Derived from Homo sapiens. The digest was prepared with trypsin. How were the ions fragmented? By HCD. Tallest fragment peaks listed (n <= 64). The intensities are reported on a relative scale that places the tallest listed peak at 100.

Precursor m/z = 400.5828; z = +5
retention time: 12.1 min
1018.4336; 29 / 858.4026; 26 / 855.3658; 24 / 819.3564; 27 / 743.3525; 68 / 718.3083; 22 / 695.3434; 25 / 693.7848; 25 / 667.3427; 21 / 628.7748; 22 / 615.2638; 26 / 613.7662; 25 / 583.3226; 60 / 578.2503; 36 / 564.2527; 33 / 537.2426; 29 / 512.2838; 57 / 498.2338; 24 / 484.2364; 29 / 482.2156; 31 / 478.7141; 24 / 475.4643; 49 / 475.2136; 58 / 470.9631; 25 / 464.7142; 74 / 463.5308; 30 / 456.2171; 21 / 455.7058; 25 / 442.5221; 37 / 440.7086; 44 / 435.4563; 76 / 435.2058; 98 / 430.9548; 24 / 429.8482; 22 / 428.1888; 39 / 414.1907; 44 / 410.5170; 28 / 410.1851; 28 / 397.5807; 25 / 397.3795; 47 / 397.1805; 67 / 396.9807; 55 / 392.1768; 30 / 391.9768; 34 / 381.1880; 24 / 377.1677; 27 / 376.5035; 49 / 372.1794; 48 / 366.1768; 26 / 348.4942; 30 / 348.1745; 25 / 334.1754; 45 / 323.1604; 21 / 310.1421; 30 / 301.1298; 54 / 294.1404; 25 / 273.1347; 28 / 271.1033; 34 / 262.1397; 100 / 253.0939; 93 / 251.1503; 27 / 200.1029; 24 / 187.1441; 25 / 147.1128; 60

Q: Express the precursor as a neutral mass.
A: Subtract 1.00728 from the m/z and multiply the result by 5: 1997.878 Da.

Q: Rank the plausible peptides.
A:
  TC(+57.02)HRTYHYHC(+57.02)ALHDK - 99%

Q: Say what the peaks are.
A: 147.1128: y1 | 200.1029: y3^2 | 262.1397: y2 | 294.1404: y7^3 | 348.4942: y8^3 | 366.1768: internal-LHD | 372.1794: y6^2 | 381.1880: y3-H2O | 396.9807: precursor-H2O^5 | 397.1805: precursor-NH3^5 | 397.3795: precursor-NH3^5 isotope | 397.5807: precursor-NH3^5 2nd isotope | 410.1851: b6^2 | 440.7086: y7^2 | 478.7141: b7^2 | 482.2156: y11^3 | 512.2838: y4 | 537.2426: b4-H2O | 583.3226: y5 | 628.7748: b9^2 | 743.3525: y6 | 819.3564: b6

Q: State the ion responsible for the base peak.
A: That peak, m/z 262.1397, is y2: the last 2 residues (DK), charge 1+.

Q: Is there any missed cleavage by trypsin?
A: The chain stayed uncut after R4, which makes 1.

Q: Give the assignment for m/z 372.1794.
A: The peak at m/z 372.1794 is assigned to y6^2, which represents the last 6 residues (CALHDK), charge 2+.

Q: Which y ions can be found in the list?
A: y1, y2, y3, y4, y5, y6, y7, y8 and y11.